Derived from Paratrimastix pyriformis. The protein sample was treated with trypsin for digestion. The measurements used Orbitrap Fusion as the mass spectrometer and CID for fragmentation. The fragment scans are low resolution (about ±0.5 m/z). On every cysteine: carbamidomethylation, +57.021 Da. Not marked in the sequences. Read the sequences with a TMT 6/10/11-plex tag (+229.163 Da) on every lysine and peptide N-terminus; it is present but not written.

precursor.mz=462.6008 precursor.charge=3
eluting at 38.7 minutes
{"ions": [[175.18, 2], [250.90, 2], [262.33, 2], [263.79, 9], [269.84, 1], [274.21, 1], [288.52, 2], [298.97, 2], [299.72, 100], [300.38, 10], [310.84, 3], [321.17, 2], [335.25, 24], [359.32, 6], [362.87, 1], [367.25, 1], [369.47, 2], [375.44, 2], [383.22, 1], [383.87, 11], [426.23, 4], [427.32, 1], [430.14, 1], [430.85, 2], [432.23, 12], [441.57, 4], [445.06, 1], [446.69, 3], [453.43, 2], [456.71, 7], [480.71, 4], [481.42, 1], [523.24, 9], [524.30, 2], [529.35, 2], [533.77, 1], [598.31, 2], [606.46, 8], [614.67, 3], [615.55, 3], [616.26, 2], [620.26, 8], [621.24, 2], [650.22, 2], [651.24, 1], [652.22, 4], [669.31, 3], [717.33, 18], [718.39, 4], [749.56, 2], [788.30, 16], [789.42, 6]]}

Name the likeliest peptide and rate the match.
1. RPDAPPPPPGR (99%)

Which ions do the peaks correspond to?
299.72: b3(2+) | 335.25: b4(2+) | 717.33: y7 | 788.30: y8 | 432.23: b6(2+) | 383.87: b5(2+) | 523.24: y5 | 620.26: y6 | 606.46: b10(2+) | 789.42: y8 M+1 | 359.32: y7(2+) | 480.71: b7(2+) | 718.39: y7 M+1 | 426.23: y4 | 310.84: y6(2+) | 669.31: b4 | 529.35: b8(2+) | 175.18: y1 | 262.33: y5(2+) | 524.30: y5 M+1 | 621.24: y6 M+1 | 598.31: b3 | 427.32: y4 M+1

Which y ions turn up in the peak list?
y1, y4, y5, y6, y7 and y8.